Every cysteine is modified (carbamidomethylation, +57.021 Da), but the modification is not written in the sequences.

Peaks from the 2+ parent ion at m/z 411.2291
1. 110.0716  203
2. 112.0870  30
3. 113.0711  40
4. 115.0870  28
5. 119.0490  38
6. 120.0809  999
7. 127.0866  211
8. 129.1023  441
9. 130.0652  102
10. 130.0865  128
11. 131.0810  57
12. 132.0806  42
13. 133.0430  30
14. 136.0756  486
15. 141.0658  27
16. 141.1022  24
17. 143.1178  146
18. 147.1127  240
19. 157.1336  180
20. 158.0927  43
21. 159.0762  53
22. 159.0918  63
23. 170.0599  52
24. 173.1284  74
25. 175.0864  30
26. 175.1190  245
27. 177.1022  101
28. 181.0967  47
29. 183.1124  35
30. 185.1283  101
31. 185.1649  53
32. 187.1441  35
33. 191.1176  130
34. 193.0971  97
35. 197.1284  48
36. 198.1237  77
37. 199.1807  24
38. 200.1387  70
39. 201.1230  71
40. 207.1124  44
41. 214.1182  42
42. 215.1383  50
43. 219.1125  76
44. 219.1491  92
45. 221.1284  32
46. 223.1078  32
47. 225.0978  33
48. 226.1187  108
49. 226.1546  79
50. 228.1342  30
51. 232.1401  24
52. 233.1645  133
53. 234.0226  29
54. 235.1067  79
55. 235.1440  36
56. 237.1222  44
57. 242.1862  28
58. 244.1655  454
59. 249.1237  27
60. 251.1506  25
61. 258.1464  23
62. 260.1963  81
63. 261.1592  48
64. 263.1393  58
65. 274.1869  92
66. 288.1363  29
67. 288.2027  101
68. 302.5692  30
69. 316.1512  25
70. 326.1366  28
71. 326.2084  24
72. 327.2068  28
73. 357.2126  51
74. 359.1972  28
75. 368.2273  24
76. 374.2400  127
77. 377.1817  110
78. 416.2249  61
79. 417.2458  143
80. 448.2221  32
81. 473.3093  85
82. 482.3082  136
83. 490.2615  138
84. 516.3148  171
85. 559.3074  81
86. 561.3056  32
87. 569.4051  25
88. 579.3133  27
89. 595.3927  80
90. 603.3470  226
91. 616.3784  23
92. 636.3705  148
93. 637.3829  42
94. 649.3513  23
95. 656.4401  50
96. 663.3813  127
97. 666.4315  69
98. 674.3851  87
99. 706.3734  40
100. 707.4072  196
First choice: FAISEVR
Reliability: medium, 70%
Close rivals: other [very low, 30%]
Precursor neutral mass: 820.444 Da
Fragment ions:
ion	m/z
y1 +R	175.1190
y2 +V	274.1869
y4 +SE	490.2615
y5 +I	603.3470
y6 +A	674.3851
b2 +FA	219.1125
y1-NH3	158.0927
y4-NH3^2	237.1222
a2	191.1176
internal-SEV	316.1512
immonium R-NH3	112.0870
immonium F	120.0809

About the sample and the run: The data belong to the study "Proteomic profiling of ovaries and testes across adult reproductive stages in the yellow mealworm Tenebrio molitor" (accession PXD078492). The analysed material came from Tenebrio molitor. The study profiles the proteomes of adult yellow mealworm gonads to follow reproductive ageing. Ovaries and testes were taken from one eclosion cohort at 1, 20 and 50 days after eclosion: newly emerged adults, peak oviposition and post-peak. The sample: material: ovary; time: 1 days post-eclosion. The digestion used trypsin. Acquisition details: instrument Q Exactive HF, fragmentation HCD.